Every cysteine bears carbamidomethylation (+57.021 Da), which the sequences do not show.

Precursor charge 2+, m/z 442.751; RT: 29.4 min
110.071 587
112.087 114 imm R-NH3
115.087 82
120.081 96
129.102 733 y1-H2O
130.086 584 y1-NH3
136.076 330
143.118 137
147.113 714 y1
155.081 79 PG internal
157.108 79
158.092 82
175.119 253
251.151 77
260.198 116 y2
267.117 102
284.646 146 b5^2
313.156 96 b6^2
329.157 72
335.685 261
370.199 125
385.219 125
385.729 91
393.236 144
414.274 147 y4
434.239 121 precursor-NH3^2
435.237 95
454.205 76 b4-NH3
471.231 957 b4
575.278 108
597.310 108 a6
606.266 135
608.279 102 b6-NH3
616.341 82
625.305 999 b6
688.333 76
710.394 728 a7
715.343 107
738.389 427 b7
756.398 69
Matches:
- REANPGLK (confidence 0.95)
Chemical formula: C37H65N13O12
Theoretical neutral mass: 883.4876 Da
Bonds covered: 4 of 7
Neutral mass: 883.487 Da

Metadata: The proteins underwent trypsin digestion. Note that the data were acquired on Orbitrap Exploris 480 with HCD fragmentation.